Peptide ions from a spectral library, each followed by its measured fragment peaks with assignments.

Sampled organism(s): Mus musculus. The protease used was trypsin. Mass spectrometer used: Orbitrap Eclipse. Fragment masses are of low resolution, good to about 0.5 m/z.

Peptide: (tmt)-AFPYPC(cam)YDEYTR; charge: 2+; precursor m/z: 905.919
217.04 5
229.09 5
230.20 100
231.11 8
233.12 8
245.22 9
247.16 4
248.23 6
258.11 22 y2-H2O
259.07 9
273.24 48 a1
301.30 70 b1
324.12 4
330.16 6
358.30 8
376.24 6
408.24 7
420.18 17 a2
421.07 17
422.14 6
439.23 17 y3
448.28 37 b2
473.14 5
518.26 5
536.12 24
545.52 6 b3
550.27 6 y4-H2O
568.25 37 y4
637.21 7
665.14 6
666.16 8
680.37 12 a4
708.44 21 b4
828.46 5 y6-H2O
862.45 4
874.69 4
1006.38 6 y7
1086.44 6 y8-NH3
1103.48 23 y8
1363.55 18 y10
Probability: 99%

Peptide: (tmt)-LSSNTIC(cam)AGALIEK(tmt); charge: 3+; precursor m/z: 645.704
230.15 22
232.05 13
289.12 33
343.59 17
357.76 14
360.07 8
366.58 13
376.28 49 y1
400.67 12
414.38 15
423.34 13 b6(2+)
449.27 9
457.87 19
487.33 9 y2-H2O
493.46 11
503.39 15 b7(2+)
505.31 100 y2
506.38 15 y2 isotope
558.65 8
567.37 11 b9(2+)
618.63 97 y3
631.48 29 b4
688.44 8
704.38 14 a5
714.41 25 b5-H2O or y4-NH3
731.46 35 y4
732.46 87 b5
733.56 19 b5 isotope
802.50 9 y5
827.39 8 b6-H2O
845.45 62 b6
846.57 28 b6 isotope
859.58 25 y6
914.48 8
930.57 9 y7
1005.52 12 b7
1090.64 11 y8
1133.57 11 b9
1204.58 14 b10
1205.60 7 b10 isotope
Probability: 99%

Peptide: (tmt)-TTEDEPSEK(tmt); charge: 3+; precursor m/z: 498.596
209.17 3
227.06 2
230.21 22
245.09 6
264.08 2
287.39 3
296.36 3
303.21 3 a1
331.23 12 b1
336.23 3 y4-H2O(2+)
345.30 26 y4(2+)
376.28 43 y1
377.22 6 y1 isotope
388.26 4
414.29 5 b2-H2O
432.29 13 b2
487.31 8 y2-H2O
505.36 35 y2
506.37 6 y2 isotope
533.32 7 a3
561.31 23 b3
562.48 4 b3 isotope
574.32 9 y3-H2O
584.37 2
592.34 77 y3
593.51 14 y3 isotope
602.33 19
604.33 7
658.28 5
671.41 6 y4-H2O
675.57 7
676.37 100 b4
677.42 22 b4 isotope
689.35 28 y4
690.45 6 y4 isotope
777.36 22 a5
778.43 8
787.39 5 b5-H2O
805.40 49 b5
806.36 10 b5 isotope
Probability: 99%